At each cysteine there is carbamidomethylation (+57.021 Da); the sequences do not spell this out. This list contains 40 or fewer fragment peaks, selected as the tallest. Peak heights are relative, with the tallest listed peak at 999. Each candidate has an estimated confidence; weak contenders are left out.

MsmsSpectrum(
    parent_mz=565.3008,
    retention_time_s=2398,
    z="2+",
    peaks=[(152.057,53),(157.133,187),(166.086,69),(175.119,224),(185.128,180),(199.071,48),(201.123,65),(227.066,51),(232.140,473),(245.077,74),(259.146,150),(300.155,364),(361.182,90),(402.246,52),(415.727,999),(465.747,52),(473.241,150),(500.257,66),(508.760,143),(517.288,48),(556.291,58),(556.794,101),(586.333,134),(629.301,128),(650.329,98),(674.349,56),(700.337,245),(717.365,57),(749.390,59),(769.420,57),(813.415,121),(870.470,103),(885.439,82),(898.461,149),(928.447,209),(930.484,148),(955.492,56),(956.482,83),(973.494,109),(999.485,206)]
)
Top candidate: IADLAEREGR (prob. 99%)
Molecular formula: C46H80N16O17
Precursor error: -1.5 ppm
Cleavages seen: 8 of 9
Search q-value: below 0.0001
Taxon: Ruegeria pomeroyi
Neutral mass: 1128.587 Da
Residues whose order the peaks leave open: A5-E6
Fragment annotation:
  415.73 y7++
  232.14 y2
  300.16 b3
  700.34 y6-NH3
  175.12 y1
  928.45 y8-NH3
  999.49 y9-NH3
  157.13 a2
  185.13 b2
  473.24 y8++
  898.46 b8
  508.76 y9++
  629.30 y5-NH3
  813.42 y7-NH3
  870.47 a8
  361.18 y3
  500.26 y4-NH3
  556.29 precursor-H2O++
  769.42 b7
  717.37 y6
  955.49 b9
  517.29 y4

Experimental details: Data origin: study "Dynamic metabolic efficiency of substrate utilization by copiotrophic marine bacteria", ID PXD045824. Species in the dataset: Alteromonas macleodii and Ruegeria pomeroyi DSS-3. The peptides result from digestion with trypsin. Acquisition instrument: Orbitrap Fusion.